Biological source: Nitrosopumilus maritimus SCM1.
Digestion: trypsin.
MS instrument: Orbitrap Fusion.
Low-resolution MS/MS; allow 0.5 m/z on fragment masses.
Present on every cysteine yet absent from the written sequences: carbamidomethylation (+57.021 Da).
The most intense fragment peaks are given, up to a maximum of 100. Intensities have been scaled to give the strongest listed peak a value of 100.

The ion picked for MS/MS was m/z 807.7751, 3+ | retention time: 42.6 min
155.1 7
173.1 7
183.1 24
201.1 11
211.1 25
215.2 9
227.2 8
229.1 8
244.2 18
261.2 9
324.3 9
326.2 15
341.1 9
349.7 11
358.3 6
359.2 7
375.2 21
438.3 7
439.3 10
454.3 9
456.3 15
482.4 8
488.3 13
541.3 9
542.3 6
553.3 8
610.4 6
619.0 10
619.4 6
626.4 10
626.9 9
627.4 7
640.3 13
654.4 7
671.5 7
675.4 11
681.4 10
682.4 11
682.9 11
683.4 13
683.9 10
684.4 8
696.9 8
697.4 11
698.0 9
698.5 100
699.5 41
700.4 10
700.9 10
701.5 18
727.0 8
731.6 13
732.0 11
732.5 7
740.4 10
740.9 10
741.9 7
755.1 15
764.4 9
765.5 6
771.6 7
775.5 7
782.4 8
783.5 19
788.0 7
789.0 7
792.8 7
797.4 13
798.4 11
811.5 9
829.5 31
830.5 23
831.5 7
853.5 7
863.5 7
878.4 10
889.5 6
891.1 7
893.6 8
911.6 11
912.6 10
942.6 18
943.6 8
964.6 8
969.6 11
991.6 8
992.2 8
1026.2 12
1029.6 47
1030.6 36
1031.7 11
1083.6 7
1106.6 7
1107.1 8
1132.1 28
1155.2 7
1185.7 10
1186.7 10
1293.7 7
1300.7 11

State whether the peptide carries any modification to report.
No.

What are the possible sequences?
1) IPLDNTKEPLDGVSLMPLINNK, high

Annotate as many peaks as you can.
mz,ion
261.2,y2
375.2,y3
488.3,y4
698.5,y6
829.5,y7
942.6,y8
1029.6,y9
1185.7,y11
1300.7,y12
992.2,y18^2+
211.1,b2
324.3,b3
439.3,b4
553.3,b5
654.4,b6
782.4,b7
911.6,b8
456.3,b8^2+
619.0,b11^2+
1293.7,b12
696.9,b13^2+
740.4,b14^2+
797.4,b15^2+
244.2,y2-NH3
681.4,y6-NH3
893.6,b8-H2O
991.6,b9-NH3
731.6,b14-H2O^2+
788.0,b15-H2O^2+
853.5,b16-H2O^2+
183.1,a2
626.4,a6
811.5,y7-H2O or y15-H2O^2+
699.5,y6 13C
943.6,y8 13C
1030.6,y9 13C

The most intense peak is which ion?
Assignment for m/z 698.5: y6, i.e. the last 6 residues (PLINNK), charge 1+.